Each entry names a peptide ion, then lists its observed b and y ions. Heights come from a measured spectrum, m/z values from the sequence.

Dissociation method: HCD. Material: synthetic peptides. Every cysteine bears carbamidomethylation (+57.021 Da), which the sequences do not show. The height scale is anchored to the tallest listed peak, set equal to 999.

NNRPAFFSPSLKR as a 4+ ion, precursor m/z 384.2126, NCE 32
175.12	268	y1
193.10	19	b3++
208.65	7	y3++
229.09	14	b2
252.17	53	y4++
278.83	13	y7+++
300.70	908	y5++
303.21	81	y2
327.86	8	y8+++
344.21	459	y6++
383.89	18	y10+++
385.19	95	b3
416.30	153	y3
417.75	146	y7++
424.21	5	b7++
491.28	22	y8++
503.33	497	y4
526.80	17	y9++
553.28	66	b5
575.32	5	y10++
600.38	999	y5
687.41	414	y6
700.35	19	b6
834.48	100	y7
981.55	14	y8

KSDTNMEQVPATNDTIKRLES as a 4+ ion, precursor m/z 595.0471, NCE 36
106.05	107	y1
216.13	19	b2
403.67	52	b7++
423.76	19	y7++
432.21	13	b4
448.91	276	y12+++
467.70	13	b8++
481.27	19	y8++
504.28	73	y4
538.29	52	y9++
546.25	120	b5
588.81	190	y10++
611.31	33	y16+++
624.33	178	y11++
632.37	81	y5
672.86	999	y12++
677.29	181	b6
722.39	73	y13++
806.33	133	b7
846.50	71	y7
934.39	159	b8
961.53	41	y8
1033.46	27	b9
1075.57	48	y9
1176.62	48	y10
1247.66	26	y11
1344.71	13	y12

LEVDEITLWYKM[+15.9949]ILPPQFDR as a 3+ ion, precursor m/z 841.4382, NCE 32
175.12	67	y1
243.13	419	b2
290.15	6	y2
331.67	29	y5++
342.20	39	b3
380.19	184	y6++
437.21	16	y3
457.23	43	b4
565.27	14	y4
586.27	48	b5
630.84	29	y10++
662.33	114	y5
699.36	27	b6
712.37	19	y11++
759.38	999	y6
769.38	36	b12++
800.40	17	b7
805.41	42	y12++
825.93	5	b13++
861.96	22	y13++
872.46	157	y7
912.48	62	y14++
913.49	60	b8
969.02	35	y15++
985.55	62	y8
1033.54	37	y16++
1091.06	82	y17++
1099.57	23	b9
1132.58	67	y9
1140.59	135	y18++
1205.11	23	y19++
1260.68	19	y10
1262.63	22	b10
1390.73	6	b11
1423.74	22	y11
1537.76	10	b12
1650.84	5	b13

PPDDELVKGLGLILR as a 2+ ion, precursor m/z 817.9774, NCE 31
175.12	253	y1
195.11	34	b2
288.20	54	y2
310.14	129	b3
401.29	43	y3
425.17	373	b4
514.37	26	y4
554.21	203	b5
571.39	171	y5
605.90	31	y11++
663.41	108	y12++
667.29	214	b6
674.38	66	b13++
684.48	85	y6
720.92	208	y13++
741.50	664	y7
766.36	322	b7
769.45	999	y14++
869.59	621	y8
894.46	180	b8
968.66	287	y9
1064.56	82	b10
1081.75	197	y10
1121.58	25	b11
1210.79	171	y11
1325.82	106	y12
1347.75	30	b13
1440.84	87	y13
1537.89	105	y14

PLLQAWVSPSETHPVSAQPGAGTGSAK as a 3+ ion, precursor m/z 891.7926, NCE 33
147.11	63	y1
211.14	999	b2
218.15	69	y2
296.16	14	y7++
305.18	58	y3
324.23	380	b3
362.20	114	y4
452.29	311	b4
463.25	65	y5
520.27	163	y6
523.32	274	b5
591.31	54	y7
614.32	53	y14++
648.33	51	y8
682.85	47	y15++
709.40	120	b6
723.87	8	b13++
733.37	25	y16++
745.38	689	y9
797.89	9	y17++
808.47	66	b7
841.41	14	y18++
873.44	45	y10
889.94	191	y19++
895.50	31	b8
933.45	240	y20++
944.48	51	y11
965.00	12	b18++
982.99	133	y21++
1013.52	13	b19++
1031.51	120	y12
1076.03	111	y22++
1111.55	107	y23++
1130.58	35	y13
1175.57	25	y24++
1208.63	14	b11
1227.63	411	y14
1228.61	235	b25++
1232.12	18	y25++
1309.68	11	b12
1364.69	40	y15
1446.74	11	b13
1465.74	23	y16
1681.81	9	y18
1778.87	34	y19
1865.90	22	y20

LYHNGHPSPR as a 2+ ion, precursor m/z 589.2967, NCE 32
175.12	23	y1
272.17	53	y2
277.15	18	b2
359.20	33	y3
382.69	49	y7++
414.21	203	b3
451.22	999	y8++
456.26	469	y4
528.26	18	b4
532.75	294	y9++
585.28	30	b5
593.32	84	y5
650.34	277	y6
722.34	107	b6
764.38	496	y7
901.44	227	y8
1064.50	22	y9

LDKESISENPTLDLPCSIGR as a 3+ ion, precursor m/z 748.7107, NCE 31
175.12	81	y1
229.12	69	b2
232.14	56	y2
345.17	340	y6++
345.22	30	y3
357.21	17	b3
401.72	40	y7++
432.26	52	y4
486.26	52	b4
508.75	38	b9++
573.29	50	b5
592.29	103	y5
607.80	27	b11++
614.82	131	y11++
686.37	124	b6
689.34	999	y6
721.85	58	b13++
736.36	13	y13++
778.40	24	b14++
802.42	194	y7
902.45	80	b8
917.45	383	y8
944.46	28	y17++
1016.49	148	b9
1030.54	184	y9
1131.58	61	y10
1214.59	27	b11
1228.64	56	y11
1442.70	46	b13

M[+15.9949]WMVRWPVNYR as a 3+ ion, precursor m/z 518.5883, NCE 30
175.12	87	y1
324.68	46	y5++
334.12	71	b2
360.67	34	b5++
452.23	112	y3
465.16	47	b3
495.77	121	y7++
545.30	404	y8++
551.29	84	y4
610.82	999	y9++
648.35	190	y5
703.86	369	y10++
834.43	68	y6
906.41	13	b6

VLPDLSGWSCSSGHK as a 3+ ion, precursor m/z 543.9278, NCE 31
147.11	100	y1
213.16	357	b2
258.13	30	y5++
284.17	65	y2
338.15	61	y6++
341.19	79	y3
381.66	120	y7++
428.23	105	y4
474.70	33	y8++
503.21	85	y9++
515.26	284	y5
546.73	191	y10++
603.27	201	y11++
660.79	198	y12++
675.29	275	y6
709.31	999	y13++
762.32	539	y7
765.85	24	y14++
948.40	140	y8
1005.42	348	y9
1092.45	372	y10
1205.54	124	y11
1320.56	89	y12

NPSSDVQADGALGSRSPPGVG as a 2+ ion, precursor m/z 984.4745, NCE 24
212.10	343	b2
329.18	156	y4
426.23	999	y5
501.19	267	b5
513.27	202	y6
600.26	481	b6
669.37	175	y7
728.32	258	b7
756.40	183	y8
799.36	359	b8
813.42	933	y9
878.93	189	y19++
897.42	144	b19++
914.39	212	b9
926.51	468	y10
927.45	944	y20++
946.96	658	b20++
1042.44	211	b11
1054.56	650	y12
1155.53	230	b12
1169.59	565	y13
1240.63	903	y14
1368.69	784	y15
1455.68	150	b15
1467.76	195	y16
1542.71	453	b16
1582.78	221	y17
1669.81	157	y18

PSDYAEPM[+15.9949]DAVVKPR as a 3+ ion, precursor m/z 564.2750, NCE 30
175.12	356	y1
185.09	377	b2
272.17	210	y2
300.12	269	b3
335.22	120	y6++
400.27	156	y3
463.18	100	b4
499.34	355	y4
514.78	999	y9++
534.22	93	b5
598.40	234	y5
614.82	161	y11++
663.26	408	b6
696.35	155	y12++
753.87	163	y13++
784.47	217	y7
797.38	295	y14++
1028.56	124	y9

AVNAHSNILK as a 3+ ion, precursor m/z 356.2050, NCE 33
147.11	999	y1
171.11	228	b2
244.17	92	y4++
260.20	385	y2
356.21	392	y6++
373.28	66	y3
391.73	113	y7++
448.75	179	y8++
487.32	67	y4
574.36	463	y5
711.41	231	y6
782.45	88	y7